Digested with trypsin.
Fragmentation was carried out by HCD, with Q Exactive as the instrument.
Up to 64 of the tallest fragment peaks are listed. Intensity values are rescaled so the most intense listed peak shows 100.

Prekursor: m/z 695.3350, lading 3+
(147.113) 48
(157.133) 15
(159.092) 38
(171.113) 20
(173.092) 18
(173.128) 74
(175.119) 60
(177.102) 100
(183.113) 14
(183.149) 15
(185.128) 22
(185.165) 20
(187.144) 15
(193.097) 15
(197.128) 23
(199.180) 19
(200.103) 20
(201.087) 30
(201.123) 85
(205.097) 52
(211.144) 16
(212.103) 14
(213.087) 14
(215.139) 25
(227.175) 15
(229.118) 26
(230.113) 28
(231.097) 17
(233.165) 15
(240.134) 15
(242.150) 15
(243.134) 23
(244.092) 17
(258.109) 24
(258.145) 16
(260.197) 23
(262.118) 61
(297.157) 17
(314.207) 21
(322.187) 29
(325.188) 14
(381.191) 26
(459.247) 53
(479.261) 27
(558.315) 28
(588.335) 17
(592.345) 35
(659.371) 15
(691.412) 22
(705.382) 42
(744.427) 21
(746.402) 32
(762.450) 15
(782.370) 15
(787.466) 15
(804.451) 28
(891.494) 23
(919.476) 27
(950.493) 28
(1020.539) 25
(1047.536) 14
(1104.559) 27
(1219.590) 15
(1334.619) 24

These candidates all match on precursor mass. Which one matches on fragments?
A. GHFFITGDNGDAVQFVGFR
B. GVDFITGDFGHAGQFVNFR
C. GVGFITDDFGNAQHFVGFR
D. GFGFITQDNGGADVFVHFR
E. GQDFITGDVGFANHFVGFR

Choice D (GFGFITQDNGGADVFVHFR). How many b and y ions does each candidate match? 2 for A, 2 for B, 2 for C, 11 for D and 2 for E.

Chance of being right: 99%
Marked peaks:
- 175.12: y1
- 177.10: a2
- 205.10: b2
- 244.09: int. GAD
- 262.12: b3
- 322.19: y2
- 459.25: y3
- 558.32: y4
- 705.38: y5
- 804.45: y6
- 919.48: y7
- 1047.54: y9
- 1104.56: y10
Apparently also in the isolation window: DILHIVAEELGFSAAQLEK, charge 3, m/z 695.04; its peaks: y1 147.11, b2 229.12, b4 479.26, y5 588.34, b5 592.35, y6 659.37, b6 691.41, y7 746.40, b7 762.45, b8 891.49, y9 950.49, b9 1020.54